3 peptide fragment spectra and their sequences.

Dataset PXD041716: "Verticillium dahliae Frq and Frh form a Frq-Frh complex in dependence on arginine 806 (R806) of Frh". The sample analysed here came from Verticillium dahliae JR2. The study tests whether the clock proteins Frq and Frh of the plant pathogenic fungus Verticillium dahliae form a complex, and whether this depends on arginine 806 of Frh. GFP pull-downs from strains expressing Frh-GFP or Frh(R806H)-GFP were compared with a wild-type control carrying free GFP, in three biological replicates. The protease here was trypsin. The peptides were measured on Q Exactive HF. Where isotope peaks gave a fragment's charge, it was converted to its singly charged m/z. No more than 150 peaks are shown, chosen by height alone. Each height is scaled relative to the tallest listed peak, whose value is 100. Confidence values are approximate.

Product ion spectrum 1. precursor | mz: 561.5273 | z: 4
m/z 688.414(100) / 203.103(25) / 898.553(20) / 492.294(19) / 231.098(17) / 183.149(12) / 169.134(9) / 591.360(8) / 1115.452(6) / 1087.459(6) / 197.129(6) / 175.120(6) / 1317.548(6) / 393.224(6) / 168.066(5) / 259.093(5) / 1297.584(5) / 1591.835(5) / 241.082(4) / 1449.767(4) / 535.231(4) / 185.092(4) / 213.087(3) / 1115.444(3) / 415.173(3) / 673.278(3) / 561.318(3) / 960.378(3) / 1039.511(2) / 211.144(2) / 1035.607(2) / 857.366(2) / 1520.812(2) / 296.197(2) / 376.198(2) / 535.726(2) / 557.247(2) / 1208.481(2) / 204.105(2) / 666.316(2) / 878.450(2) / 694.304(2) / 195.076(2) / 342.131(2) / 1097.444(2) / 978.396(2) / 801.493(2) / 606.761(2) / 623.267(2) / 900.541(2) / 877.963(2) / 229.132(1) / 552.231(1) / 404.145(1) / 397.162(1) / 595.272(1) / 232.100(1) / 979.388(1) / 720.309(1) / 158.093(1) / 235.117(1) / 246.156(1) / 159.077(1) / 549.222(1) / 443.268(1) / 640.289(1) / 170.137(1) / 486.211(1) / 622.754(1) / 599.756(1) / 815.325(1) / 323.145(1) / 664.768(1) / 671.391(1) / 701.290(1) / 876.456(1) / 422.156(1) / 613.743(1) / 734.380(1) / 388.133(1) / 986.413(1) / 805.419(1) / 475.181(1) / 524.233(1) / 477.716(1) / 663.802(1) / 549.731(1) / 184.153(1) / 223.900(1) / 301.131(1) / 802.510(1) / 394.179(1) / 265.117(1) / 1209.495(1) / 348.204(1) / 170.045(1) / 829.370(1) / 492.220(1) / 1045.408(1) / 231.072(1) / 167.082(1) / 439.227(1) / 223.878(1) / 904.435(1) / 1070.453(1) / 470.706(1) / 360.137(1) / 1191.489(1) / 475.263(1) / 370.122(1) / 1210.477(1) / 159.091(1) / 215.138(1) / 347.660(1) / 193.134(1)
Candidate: TEEEYAAHNYHPLPVVFAR [high, 99%]
Molecular formula: C103H147N27O30 | Share of listed intensity explained: 75% | Bonds covered: 16 of 18 | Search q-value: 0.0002
Peak identities: 175.12 (y1) | 246.16 (y2) | 393.22 (y3) | 492.29 (y4) | 591.36 (y5) | 688.41 (y6) | 801.49 (y7) | 898.55 (y8) | 1035.61 (y9) | 1449.77 (y12) | 1520.81 (y13) | 1591.84 (y14) | 877.96 (y15(2+)) | 231.10 (b2) | 360.14 (b3) | 1045.41 (b9) | 1208.48 (b10) | 673.28 (b11(2+)) | 158.09 (y1-NH3) | 229.13 (y2-NH3) | 376.20 (y3-NH3) | 475.26 (y4-NH3) | 671.39 (y6-NH3) | 213.09 (b2-H2O) | 342.13 (b3-H2O) | 664.77 (b11-NH3(2+)) | 203.10 (a2) | 169.13 (PV-CO internal) | 183.15 (PL-CO internal) | 197.13 (PV internal) | 211.14 (PL internal) | 235.12 (HP internal) | 241.08 (EE-H2O internal) | 259.09 (EE internal) | 296.20 (PVV internal) | 301.13 (YH internal) | 323.15 (AHN internal) | 348.20 (HPL internal) | 370.12 (EEE-H2O internal) | 388.13 (EEE internal) | 404.15 (EEY-H2O internal) | 415.17 (HNY internal) | 422.16 (EEY internal) | 443.27 (PVVF internal) | 486.21 (AHNY internal) | 552.23 (HNYH internal) | 170.14 (PV-CO internal 13C) | 184.15 (PL-CO internal 13C) | 204.11 (a2 13C) | 232.10 (b2 13C)

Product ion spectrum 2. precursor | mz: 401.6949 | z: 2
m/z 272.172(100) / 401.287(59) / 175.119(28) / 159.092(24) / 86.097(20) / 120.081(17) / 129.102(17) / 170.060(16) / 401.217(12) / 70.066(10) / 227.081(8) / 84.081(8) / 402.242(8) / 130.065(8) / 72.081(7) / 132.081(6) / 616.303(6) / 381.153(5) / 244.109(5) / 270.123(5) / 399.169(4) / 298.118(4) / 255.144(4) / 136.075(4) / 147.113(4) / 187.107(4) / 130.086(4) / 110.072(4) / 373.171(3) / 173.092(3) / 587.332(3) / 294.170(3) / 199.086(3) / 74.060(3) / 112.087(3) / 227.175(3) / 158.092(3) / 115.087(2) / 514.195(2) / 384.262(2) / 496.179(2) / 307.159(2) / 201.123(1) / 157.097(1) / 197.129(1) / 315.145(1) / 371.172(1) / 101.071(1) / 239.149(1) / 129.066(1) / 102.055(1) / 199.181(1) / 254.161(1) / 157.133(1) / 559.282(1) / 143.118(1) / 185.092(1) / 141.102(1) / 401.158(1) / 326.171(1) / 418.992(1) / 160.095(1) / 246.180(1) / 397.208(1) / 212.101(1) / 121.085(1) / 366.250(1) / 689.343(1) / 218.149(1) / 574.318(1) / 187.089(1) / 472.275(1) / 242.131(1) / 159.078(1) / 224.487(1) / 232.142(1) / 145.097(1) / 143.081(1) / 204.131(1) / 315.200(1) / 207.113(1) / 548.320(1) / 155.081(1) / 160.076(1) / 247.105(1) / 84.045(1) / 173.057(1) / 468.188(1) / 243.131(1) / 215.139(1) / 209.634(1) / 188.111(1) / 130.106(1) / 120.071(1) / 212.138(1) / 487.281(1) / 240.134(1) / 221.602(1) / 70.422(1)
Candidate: WGATDPR [high, 98%]
Molecular formula: C35H51N11O11 | Share of listed intensity explained: 40% | Bonds covered: 5 of 6 | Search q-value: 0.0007
Peak identities: 175.12 (y1) | 272.17 (y2) | 559.28 (y5) | 616.30 (y6) | 244.11 (b2) | 315.15 (b3) | 158.09 (y1-NH3) | 254.16 (y2-H2O) | 255.14 (y2-NH3) | 101.07 (GA-CO internal) | 129.07 (GA internal) | 145.10 (AT-CO internal) | 155.08 (AT-H2O internal) | 173.09 (AT internal) | 70.07 (immonium P) | 74.06 (immonium T) | 112.09 (immonium R-NH3) | 159.09 (immonium W) | 160.10 (immonium W 13C)

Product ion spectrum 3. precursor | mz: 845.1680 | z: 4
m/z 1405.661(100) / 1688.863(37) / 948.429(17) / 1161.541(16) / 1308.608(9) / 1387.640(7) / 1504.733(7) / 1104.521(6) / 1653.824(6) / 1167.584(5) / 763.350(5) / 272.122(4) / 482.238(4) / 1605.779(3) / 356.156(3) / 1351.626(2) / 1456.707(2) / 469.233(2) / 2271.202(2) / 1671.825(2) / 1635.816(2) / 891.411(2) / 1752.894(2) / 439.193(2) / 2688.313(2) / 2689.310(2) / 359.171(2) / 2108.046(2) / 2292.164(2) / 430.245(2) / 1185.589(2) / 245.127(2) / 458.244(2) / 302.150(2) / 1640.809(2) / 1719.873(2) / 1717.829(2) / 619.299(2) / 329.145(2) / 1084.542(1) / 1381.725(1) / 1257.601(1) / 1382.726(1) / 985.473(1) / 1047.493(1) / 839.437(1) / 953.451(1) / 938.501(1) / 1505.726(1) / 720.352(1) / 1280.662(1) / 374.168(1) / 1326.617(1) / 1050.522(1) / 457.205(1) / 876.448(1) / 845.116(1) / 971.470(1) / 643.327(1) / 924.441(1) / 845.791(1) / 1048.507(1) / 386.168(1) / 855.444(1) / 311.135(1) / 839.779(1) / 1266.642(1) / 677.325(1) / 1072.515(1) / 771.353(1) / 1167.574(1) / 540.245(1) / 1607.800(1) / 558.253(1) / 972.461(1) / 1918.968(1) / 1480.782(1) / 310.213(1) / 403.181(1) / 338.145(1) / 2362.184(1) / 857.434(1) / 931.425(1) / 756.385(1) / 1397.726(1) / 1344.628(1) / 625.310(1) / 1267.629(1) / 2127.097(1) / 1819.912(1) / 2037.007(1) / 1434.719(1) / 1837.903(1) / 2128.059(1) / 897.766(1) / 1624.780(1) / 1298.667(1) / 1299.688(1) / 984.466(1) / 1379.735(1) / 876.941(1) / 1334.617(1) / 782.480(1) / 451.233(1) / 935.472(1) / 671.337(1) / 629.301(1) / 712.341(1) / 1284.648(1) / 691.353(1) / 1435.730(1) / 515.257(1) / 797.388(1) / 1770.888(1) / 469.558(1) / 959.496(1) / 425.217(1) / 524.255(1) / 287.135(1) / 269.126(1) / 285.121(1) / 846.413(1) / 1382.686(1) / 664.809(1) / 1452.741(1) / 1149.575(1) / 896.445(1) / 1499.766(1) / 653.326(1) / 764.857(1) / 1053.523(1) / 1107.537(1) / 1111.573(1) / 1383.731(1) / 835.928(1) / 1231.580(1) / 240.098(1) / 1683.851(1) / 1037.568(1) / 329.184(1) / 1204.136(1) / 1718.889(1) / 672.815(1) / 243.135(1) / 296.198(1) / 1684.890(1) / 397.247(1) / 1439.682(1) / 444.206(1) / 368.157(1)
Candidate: TTSGGATINDVFSHASILTVPFGGVGQSGHGSYR [fairly high, 90%]
Molecular formula: C147H225N43O49 | Share of listed intensity explained: 56% | Bonds covered: 15 of 33 | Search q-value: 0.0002
Peak identities: 425.22 (y3) | 482.24 (y4) | 619.30 (y5) | 763.35 (y7) | 891.41 (y8) | 948.43 (y9) | 1047.49 (y10) | 524.26 (y10(2+)) | 1104.52 (y11) | 1161.54 (y12) | 1308.61 (y13) | 1405.66 (y14) | 1504.73 (y15) | 1605.78 (y16) | 1918.97 (y19) | 2127.10 (y21) | 1387.64 (y14-H2O) | 272.12 (b3-H2O) | 329.15 (b4-H2O) | 386.17 (b5-H2O) | 457.21 (b6-H2O) | 558.25 (b7-H2O) | 671.34 (b8-H2O) | 764.86 (b16-H2O(2+)) | 287.14 (GGAT internal) | 302.15 (PFG internal) | 329.18 (TIN internal) | 359.17 (PFGG internal) | 458.24 (PFGGV internal) | 1505.73 (y15 13C)